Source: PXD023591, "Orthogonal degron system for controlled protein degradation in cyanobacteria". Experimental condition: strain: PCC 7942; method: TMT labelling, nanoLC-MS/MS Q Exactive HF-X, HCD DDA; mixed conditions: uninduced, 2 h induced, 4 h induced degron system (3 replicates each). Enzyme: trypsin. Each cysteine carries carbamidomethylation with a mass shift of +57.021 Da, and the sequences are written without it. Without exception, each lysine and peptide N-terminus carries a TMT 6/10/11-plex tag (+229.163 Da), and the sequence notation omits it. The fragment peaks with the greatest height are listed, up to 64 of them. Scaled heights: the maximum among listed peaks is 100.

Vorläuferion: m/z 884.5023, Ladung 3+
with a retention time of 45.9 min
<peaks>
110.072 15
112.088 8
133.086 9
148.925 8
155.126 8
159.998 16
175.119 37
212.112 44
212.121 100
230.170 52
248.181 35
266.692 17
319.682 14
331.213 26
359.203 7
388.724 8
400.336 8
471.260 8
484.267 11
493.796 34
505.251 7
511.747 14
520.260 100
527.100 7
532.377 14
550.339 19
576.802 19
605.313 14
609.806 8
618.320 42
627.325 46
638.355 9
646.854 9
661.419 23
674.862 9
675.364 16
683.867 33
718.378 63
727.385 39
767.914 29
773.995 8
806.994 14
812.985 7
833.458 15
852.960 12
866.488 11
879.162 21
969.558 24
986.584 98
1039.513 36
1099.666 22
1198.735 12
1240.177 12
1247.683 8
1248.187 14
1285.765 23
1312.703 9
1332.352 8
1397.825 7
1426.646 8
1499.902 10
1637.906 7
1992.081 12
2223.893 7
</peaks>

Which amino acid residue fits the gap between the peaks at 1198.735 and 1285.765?
Gap of 87.030 observed, consistent with residue mass 87.032 for serine (S).

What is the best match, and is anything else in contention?
HRDTNADITLSVLPIDEKR
Match probability: 99%

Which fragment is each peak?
{"110.072": "H immonium", "112.088": "R-NH3 immonium", "175.119": "y1", "230.170": "whole tag", "266.692": "y2^2+", "319.682": "b3^2+", "331.213": "y3^2+", "388.724": "y4^2+", "493.796": "y6^2+", "511.747": "b7-NH3^2+", "520.260": "b7^2+", "532.377": "y2", "550.339": "y7^2+", "576.802": "b8^2+", "618.320": "b9-H2O^2+", "627.325": "b9^2+", "638.355": "b3", "661.419": "y3", "674.862": "b10-H2O^2+", "683.867": "b10^2+", "718.378": "b11-H2O^2+", "727.385": "b11^2+", "767.914": "b12-H2O^2+", "806.994": "y12^2+", "833.458": "b13^2+", "969.558": "y6-NH3", "986.584": "y6", "1039.513": "b7", "1099.666": "y7", "1198.735": "y8", "1285.765": "y9", "1499.902": "y11"}

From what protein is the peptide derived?
Glucose-1-phosphate adenylyltransferase (glgC, Q31QN4), residues 140 to 158.

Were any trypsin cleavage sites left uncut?
2 missed, following R2 and K18.